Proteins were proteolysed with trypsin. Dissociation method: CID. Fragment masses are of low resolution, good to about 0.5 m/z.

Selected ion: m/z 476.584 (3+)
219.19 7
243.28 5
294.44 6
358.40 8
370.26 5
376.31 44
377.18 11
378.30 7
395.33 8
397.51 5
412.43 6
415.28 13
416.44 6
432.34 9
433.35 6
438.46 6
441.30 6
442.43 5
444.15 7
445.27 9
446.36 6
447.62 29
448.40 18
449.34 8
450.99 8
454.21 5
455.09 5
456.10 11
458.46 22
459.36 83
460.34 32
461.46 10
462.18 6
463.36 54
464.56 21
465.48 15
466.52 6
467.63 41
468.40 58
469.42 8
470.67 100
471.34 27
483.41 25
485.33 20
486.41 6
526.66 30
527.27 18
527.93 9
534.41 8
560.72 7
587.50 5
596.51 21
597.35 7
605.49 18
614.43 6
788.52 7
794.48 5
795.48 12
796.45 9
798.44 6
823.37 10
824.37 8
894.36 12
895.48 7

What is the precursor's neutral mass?
Subtract 1.00728 from the m/z and multiply the result by 3: 1426.730 Da.

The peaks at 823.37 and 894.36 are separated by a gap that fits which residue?
The gap amounts to 70.99; the matching residue is alanine (A) at residue mass 71.04.

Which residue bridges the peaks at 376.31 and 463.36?
Between the peaks lies a gap of 87.05, matching serine (S), for which the residue mass is 87.03.

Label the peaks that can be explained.
y1+ = 376.31, y2+ = 463.36, y3+ = 534.41, b2+ = 219.19, b8+ = 823.37, b9+ = 894.36, b9++ = 447.62, b10++ = 483.41, b11++ = 526.66, y4-H2O+ = 587.50, y10-H2O++ = 596.51, y4+ or y10++ = 605.49, parent-H2O+++ = 470.67, y1+ isotope = 377.18, b9+ isotope = 895.48

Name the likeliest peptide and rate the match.
FAADFAAEAASK(+229.16)
Assignment confidence: near certain, 98%

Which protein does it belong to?
Ubiquitin-associated and SH3 domain-containing protein B (UBASH3B, Q8TF42), residues 188 to 199.